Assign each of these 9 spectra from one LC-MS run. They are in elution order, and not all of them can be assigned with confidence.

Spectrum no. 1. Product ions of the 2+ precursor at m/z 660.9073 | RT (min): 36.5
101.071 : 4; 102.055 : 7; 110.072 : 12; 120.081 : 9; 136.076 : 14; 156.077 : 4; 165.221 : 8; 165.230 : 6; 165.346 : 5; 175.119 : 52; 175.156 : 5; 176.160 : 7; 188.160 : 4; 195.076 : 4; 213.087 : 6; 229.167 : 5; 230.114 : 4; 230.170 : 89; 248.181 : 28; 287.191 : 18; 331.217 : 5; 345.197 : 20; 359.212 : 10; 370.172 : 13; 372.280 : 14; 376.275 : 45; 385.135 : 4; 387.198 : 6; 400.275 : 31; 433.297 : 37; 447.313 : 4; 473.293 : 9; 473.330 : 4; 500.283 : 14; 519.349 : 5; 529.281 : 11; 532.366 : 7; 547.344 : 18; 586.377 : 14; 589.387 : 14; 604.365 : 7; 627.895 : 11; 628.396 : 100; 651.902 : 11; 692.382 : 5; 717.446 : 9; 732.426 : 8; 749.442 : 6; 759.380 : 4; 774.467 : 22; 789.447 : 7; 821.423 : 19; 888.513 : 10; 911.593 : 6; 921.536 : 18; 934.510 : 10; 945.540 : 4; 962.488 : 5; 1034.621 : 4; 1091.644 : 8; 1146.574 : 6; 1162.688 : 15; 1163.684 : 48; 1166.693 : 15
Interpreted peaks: 120.081 Imm-F | 230.170 cleaved tag | 287.191 b1+ | 372.280 a2+ | 376.275 y1+ | 400.275 b2+ | 433.297 y2+ | 519.349 a3+ | 532.366 y3+ | 547.344 b3+ | 589.387 y4+ | 604.365 b4+ | 651.902 parent-H2O++ | 717.446 y6+ | 732.426 b6+ | 774.467 y7+ | 789.447 b7+ | 888.513 b8+ | 921.536 y8+ | 945.540 b9+ | 1034.621 y9+
What it could be:
#1 [TMT6plex]-GLFGGAGVGK[TMT6plex]: 0.99
Share of listed intensity explained: 42%; Cleavages seen: 8 of 9; Observed mass: 1319.800 Da

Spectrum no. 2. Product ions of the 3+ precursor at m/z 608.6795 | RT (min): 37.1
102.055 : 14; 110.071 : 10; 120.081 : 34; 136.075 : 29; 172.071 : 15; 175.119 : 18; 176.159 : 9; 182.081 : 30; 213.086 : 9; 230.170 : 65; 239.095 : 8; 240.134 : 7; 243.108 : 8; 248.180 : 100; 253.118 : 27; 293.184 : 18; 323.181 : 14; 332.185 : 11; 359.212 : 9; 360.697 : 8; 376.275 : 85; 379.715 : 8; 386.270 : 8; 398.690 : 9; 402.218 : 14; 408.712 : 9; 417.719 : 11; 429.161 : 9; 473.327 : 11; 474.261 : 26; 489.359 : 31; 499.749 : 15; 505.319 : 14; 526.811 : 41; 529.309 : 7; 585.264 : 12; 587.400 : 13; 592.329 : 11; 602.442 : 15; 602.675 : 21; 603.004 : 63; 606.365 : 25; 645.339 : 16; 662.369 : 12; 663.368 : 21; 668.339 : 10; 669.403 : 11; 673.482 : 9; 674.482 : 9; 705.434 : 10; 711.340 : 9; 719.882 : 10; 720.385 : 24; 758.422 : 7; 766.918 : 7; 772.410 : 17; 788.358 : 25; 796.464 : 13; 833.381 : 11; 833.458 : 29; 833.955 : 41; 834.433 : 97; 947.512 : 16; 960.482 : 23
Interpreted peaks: no assignments
What it could be: unidentified
Observed mass: 1823.017 Da

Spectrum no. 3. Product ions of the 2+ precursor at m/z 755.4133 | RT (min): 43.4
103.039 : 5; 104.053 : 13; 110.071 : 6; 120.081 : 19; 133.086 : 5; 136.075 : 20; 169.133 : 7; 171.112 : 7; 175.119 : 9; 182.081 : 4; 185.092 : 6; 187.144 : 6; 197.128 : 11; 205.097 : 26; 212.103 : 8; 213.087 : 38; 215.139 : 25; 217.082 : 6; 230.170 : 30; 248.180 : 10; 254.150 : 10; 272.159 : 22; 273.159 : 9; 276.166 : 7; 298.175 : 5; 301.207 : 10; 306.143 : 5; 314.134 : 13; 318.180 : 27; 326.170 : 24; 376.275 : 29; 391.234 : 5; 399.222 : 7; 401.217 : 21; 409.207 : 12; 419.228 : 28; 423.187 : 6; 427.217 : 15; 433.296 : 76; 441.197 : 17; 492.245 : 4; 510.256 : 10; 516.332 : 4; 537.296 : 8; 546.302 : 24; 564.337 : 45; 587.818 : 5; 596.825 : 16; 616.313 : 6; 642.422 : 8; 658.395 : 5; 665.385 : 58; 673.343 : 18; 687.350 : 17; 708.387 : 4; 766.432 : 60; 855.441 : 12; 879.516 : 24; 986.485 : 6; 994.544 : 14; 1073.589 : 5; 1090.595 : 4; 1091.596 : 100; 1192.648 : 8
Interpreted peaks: 104.053 Imm-M | 120.081 Imm-F | 171.112 internal GI | 185.092 internal PD-CO | 187.144 internal IT-CO | 197.128 internal IT-H2O | 205.097 b2+ | 213.087 internal PD | 215.139 internal IT | 230.170 cleaved tag | 254.150 internal GIT-H2O | 272.159 internal GIT | 314.134 internal TPD | 318.180 b3+ | 326.170 internal PDL | 376.275 y1+ | 391.234 a4+ | 401.217 b4-H2O+ | 419.228 b4+ | 427.217 internal ITPD | 433.296 y2+ | 537.296 y8-H2O++ | 546.302 y8++ | 564.337 y3+ | 587.818 y9-H2O++ | 596.825 y9++ | 665.385 y4+ | 766.432 y5+ | 879.516 y6+ | 994.544 y7+ | 1073.589 y8-H2O+ | 1091.596 y8+ | 1192.648 y9+
What it could be:
#1 FGITPDLTTMGK[TMT6plex]: 0.99
Share of listed intensity explained: 76%; Cleavages seen: 10 of 11; Protein: Glutamate-1-semialdehyde 2,1-aminomutase (hemL, A0A6P1ZE28); Observed mass: 1508.812 Da

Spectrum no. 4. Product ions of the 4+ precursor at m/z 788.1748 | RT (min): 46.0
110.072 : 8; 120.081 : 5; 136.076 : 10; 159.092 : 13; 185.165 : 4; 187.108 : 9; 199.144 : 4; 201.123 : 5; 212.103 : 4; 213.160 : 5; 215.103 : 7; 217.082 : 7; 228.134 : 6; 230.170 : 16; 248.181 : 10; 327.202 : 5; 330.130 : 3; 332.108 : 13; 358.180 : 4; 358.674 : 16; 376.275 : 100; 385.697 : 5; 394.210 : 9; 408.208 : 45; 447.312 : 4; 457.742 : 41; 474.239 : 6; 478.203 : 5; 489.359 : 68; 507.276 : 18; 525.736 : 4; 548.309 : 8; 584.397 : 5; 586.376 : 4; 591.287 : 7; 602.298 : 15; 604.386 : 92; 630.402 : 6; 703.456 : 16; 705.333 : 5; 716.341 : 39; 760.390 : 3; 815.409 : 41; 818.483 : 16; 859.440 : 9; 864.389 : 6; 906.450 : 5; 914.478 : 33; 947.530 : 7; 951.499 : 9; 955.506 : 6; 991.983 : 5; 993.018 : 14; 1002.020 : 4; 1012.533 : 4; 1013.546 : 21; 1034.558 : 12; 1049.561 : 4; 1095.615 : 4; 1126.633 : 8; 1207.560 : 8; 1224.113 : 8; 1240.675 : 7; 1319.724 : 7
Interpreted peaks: 110.072 Imm-H | 185.165 internal VL-CO | 187.108 internal DV-CO | 199.144 internal VV | 201.123 internal LS | 212.103 internal NP | 213.160 internal VL | 215.103 internal DV | 217.082 internal SE | 228.134 internal LN | 230.170 cleaved tag | 327.202 internal VLN | 330.130 internal DVD | 332.108 internal SED | 376.275 y1+ | 474.239 b2+ | 478.203 internal PDQH | 489.359 y2+ | 586.376 y3-H2O+ | 591.287 internal PDQHI | 602.298 b3+ | 604.386 y3+ | 703.456 y4+ | 716.341 b4+ | 815.409 b5+ | 818.483 y5+ | 859.440 b13++ | 914.478 b6+ | 947.530 y6+ | 951.499 b15++ | 955.506 y15++ | 993.018 b16-H2O++ | 1002.020 b16++ | 1012.533 y16++ | 1013.546 b7+ | 1034.558 y7+ | 1049.561 b17-H2O++ | 1126.633 b8+ | 1224.113 b20++ | 1240.675 b9+ | 1319.724 y10+
What it could be:
#1 [TMT6plex]-EN[Deamidated]QNVVVLNPDQHIATLSEDVDLK[TMT6plex]: 0.95
Share of listed intensity explained: 73%; Cleavages seen: 19 of 23; Protein: DNA-directed RNA polymerase subunit alpha (rpoA, A0A6P1ZEJ3); Observed mass: 3148.670 Da

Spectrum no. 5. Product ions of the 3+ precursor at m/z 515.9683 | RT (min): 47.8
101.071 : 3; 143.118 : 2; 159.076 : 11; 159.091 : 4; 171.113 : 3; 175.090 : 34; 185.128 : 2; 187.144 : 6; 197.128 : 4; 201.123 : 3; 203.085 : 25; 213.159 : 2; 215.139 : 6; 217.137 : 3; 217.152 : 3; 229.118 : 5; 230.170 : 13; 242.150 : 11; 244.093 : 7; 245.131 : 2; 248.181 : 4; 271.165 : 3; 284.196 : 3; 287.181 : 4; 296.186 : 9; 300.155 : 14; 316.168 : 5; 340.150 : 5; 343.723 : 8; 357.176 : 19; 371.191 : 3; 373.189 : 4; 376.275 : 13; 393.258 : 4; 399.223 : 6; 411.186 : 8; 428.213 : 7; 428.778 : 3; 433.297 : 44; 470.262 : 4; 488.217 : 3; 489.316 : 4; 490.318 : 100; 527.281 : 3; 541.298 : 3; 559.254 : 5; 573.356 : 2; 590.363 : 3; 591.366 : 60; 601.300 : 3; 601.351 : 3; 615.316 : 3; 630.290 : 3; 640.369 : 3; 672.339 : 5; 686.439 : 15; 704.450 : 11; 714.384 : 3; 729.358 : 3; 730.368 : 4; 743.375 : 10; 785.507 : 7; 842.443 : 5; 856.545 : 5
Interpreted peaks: 101.071 Imm-Q | 143.118 internal AV-CO | 159.076 internal TG | 171.113 internal AV | 175.090 a2+ | 185.128 internal IA | 187.144 internal LT-CO | 197.128 internal LT-H2O | 201.123 internal DI-CO | 203.085 b2+ | 213.159 internal VL | 215.139 internal LT | 217.137 internal ML-CO | 217.152 y2++ | 229.118 internal DI | 230.170 cleaved tag | 242.150 internal LQ | 244.093 internal QD | 245.131 internal ML | 284.196 internal IAV | 287.181 y4-H2O++ | 296.186 y4++ | 300.155 internal DIA | 316.168 b3+ | 343.723 y5-H2O++ | 357.176 internal LQD | 373.189 internal MLQ | 376.275 y1+ | 393.258 y6-H2O++ | 399.223 internal DIAV | 428.213 internal QDIA | 428.778 y7-H2O++ | 433.297 y2+ | 470.262 internal LQDI | 488.217 internal MLQD | 490.318 y3+ | 559.254 b5+ | 573.356 y4-H2O+ | 591.366 y4+ | 672.339 b6+ | 686.439 y5-H2O+ | 704.450 y5+ | 743.375 b7+ | 785.507 y6-H2O+ | 842.443 b8+ | 856.545 y7-H2O+
What it could be:
#1 AMLQDIAVLTGGK[TMT6plex]: 0.99
Share of listed intensity explained: 89%; Cleavages seen: 10 of 12; Protein: Chaperonin GroEL (groL, A0A6P1ZMB9); Observed mass: 1544.883 Da

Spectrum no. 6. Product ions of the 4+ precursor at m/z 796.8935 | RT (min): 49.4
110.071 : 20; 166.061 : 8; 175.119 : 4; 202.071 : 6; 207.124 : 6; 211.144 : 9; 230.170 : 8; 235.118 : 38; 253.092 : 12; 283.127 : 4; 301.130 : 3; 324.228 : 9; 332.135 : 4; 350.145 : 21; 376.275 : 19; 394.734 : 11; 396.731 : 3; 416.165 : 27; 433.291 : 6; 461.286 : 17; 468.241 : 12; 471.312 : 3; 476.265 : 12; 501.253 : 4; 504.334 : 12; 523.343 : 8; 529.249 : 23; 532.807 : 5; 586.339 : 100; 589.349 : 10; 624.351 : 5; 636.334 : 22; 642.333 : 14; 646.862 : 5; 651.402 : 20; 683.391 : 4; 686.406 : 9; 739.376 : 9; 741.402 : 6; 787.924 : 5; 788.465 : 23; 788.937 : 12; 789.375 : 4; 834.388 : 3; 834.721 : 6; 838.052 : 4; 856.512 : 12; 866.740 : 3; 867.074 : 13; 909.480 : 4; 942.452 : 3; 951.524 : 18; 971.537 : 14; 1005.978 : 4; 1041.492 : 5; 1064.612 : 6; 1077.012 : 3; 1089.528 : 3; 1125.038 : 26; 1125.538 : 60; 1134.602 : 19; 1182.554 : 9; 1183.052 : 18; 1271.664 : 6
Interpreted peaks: 110.071 Imm-H | 175.119 y1+ | 230.170 cleaved tag | 350.145 internal DPH | 468.241 b7++ | 471.312 b3+ | 586.339 b4+ | 683.391 b5+ | 789.375 y13++ | 834.388 y22+++ | 834.721 y22+++ iso1 | 866.740 y23+++ | 867.074 y23+++ iso1 | 1125.038 y20++ | 1125.538 y20++ iso1 | 1182.554 y21++ | 1183.052 y21++ iso1
What it could be:
#1 [TMT6plex]-GLADPHDPAAFAVDREEIAEEIAAMC[Carbamidomethyl]R picked at isotope +1: 0.85
Share of listed intensity explained: 39%; Cleavages seen: 7 of 26; Observed mass: 3183.545 Da (M+1 peak)

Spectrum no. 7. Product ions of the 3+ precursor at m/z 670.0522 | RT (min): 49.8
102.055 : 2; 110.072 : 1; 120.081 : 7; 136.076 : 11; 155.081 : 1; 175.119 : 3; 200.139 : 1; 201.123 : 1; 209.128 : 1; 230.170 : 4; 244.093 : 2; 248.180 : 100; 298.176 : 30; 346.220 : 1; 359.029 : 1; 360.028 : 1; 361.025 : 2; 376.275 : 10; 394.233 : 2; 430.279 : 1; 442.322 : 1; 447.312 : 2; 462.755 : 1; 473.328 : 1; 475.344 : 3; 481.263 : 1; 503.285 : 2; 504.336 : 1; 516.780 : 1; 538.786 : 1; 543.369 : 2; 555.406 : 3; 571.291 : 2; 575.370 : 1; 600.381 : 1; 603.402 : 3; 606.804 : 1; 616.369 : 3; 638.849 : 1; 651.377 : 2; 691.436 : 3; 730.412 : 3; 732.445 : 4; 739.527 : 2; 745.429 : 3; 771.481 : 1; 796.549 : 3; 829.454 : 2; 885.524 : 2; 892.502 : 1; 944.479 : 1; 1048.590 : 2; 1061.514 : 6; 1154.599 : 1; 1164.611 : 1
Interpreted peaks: 175.119 y1+ | 230.170 cleaved tag | 430.279 y4+ | 442.322 b2+ | 555.406 b3+ | 600.381 y6+ | 606.804 y13++ | 739.527 b5+ | 796.549 b6+ | 829.454 y9+ | 944.479 y10+
What it could be:
#1 [TMT6plex]-VLLLAGPGNN[Deamidated]GGDAVALAR: 0.85
Share of listed intensity explained: 9%; Cleavages seen: 9 of 18; Observed mass: 2007.135 Da

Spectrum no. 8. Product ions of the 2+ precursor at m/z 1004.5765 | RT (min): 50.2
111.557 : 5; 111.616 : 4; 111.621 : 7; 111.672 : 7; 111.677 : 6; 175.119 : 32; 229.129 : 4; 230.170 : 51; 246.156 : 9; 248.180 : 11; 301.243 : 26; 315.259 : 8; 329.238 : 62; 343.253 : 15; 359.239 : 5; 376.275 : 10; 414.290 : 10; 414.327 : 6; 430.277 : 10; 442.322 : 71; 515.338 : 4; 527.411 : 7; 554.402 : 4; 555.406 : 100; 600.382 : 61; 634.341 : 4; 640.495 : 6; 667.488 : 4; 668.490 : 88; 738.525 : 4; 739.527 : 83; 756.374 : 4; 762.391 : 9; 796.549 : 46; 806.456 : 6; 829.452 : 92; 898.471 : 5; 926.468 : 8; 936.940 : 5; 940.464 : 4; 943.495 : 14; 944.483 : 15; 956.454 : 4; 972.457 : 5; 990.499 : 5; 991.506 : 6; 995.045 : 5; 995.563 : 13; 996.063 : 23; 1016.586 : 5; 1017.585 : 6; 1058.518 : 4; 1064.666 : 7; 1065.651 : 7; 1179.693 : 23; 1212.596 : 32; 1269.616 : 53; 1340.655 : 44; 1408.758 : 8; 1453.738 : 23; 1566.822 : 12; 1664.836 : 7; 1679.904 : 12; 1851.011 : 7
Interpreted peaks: 175.119 y1+ | 229.129 y2-NH3+ | 230.170 cleaved tag | 246.156 y2+ | 301.243 a1+ | 329.238 b1+ | 359.239 y3+ | 414.327 a2+ | 430.277 y4+ | 442.322 b2+ | 527.411 a3+ | 555.406 b3+ | 600.382 y6+ | 640.495 a4+ | 668.490 b4+ | 739.527 b5+ | 796.549 b6+ | 829.452 y9+ | 926.468 y10-H2O+ | 944.483 y10+ | 995.563 parent-H2O++ | 996.063 parent-NH3++ | 1058.518 y11+ | 1064.666 b9+ | 1179.693 b10+ | 1212.596 y13+ | 1269.616 y14+ | 1340.655 y15+ | 1408.758 b13+ | 1453.738 y16+ | 1566.822 y17+ | 1679.904 y18+
What it could be:
#1 [TMT6plex]-VLLLAGPGNN[Deamidated]GGDAVALAR: 0.70
#2 [TMT6plex]-VLLLAGPGN[Deamidated]NGGDAVALAR: 0.25
Observed mass: 2007.138 Da

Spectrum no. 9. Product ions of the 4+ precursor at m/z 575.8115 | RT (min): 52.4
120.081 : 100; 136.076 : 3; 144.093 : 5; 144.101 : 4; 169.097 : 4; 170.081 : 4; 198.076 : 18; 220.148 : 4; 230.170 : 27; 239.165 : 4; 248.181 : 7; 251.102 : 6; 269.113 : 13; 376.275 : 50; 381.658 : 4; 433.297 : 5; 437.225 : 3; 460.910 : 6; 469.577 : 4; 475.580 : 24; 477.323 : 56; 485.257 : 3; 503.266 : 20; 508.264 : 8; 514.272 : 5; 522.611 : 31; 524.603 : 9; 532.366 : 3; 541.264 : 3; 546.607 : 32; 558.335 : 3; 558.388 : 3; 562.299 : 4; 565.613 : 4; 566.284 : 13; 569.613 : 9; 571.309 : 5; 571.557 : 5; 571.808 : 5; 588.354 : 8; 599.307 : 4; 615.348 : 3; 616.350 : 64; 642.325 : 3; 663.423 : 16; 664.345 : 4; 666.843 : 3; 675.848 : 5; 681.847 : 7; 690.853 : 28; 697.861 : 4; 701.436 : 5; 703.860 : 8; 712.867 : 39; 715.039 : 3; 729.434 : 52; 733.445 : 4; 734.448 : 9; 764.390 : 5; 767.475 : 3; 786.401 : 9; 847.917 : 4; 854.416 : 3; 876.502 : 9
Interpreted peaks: 120.081 Imm-F | 169.097 internal PA | 230.170 cleaved tag | 239.165 y2++ | 376.275 y1+ | 477.323 y2+ | 485.257 b3-H2O+ | 503.266 b3+ | 571.309 parent-H2O++++ | 571.557 parent-NH3++++ | 571.808 parent-NH3++++ iso1 | 588.354 a4+ | 616.350 b4+ | 663.423 y4+ | 664.345 y10++ | 701.436 a5+ | 703.860 y11-H2O++ | 712.867 y11++ | 729.434 b5+ | 786.401 y12++ | 876.502 b6+
What it could be:
#1 [TMT6plex]-EGSLLFPAINVNDSVTK[TMT6plex] and a calcium ion in place of two protons (+37.947 Da), position not fixed by the fragments: 0.90
Protein: Adenosylhomocysteinase (ahcY, A0A6P1ZNC1); Observed mass: 2299.217 Da

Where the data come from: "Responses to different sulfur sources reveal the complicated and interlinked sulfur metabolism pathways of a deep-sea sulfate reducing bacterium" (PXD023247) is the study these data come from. The sample material stems from Oceanidesulfovibrio marinus. Sample details: run type: fraction series; strain: CS1; material: cells. The protein sample was treated with trypsin for digestion. Instrument: Q Exactive Plus (fragmentation by HCD).